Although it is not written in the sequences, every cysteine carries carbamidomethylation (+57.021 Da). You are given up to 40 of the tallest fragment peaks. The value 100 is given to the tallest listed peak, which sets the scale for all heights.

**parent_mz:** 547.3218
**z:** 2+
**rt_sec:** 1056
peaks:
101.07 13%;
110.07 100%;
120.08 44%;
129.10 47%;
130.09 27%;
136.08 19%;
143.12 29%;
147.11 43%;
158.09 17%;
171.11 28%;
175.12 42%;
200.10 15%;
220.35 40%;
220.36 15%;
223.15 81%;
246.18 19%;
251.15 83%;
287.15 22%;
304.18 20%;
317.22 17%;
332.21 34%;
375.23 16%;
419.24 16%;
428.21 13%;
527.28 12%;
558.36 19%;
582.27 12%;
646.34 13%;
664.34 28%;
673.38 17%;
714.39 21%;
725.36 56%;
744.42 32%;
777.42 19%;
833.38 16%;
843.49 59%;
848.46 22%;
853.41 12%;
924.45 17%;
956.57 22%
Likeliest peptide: HLVAN[+0.9840]GALAVK (prob. 99%)
Mods: deamidation on N5
Elemental formula: C49H84N14O14
Theoretical neutral mass: 1092.6291 Da
Bond coverage: 9 of 10
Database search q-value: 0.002
Neutral mass: 1092.629 Da
What each peak is:
ion	m/z
immonium H	110.07
b2	251.15
a2	223.15
y9	843.49
y1-H2O	129.10
y1	147.11
b3-H2O	332.21
y8	744.42
internal VA-CO	143.12
b7	664.34
internal VA	171.11
y1-NH3	130.09
b9	848.46
y10	956.57
y6	558.36
b8	777.42
y2	246.18
y3	317.22
y7	673.38

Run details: Experimental condition: organism: Homo sapiens; material: ancient dental calculus; protein fraction: insoluble (GuHCl). The protein sample was treated with trypsin for digestion.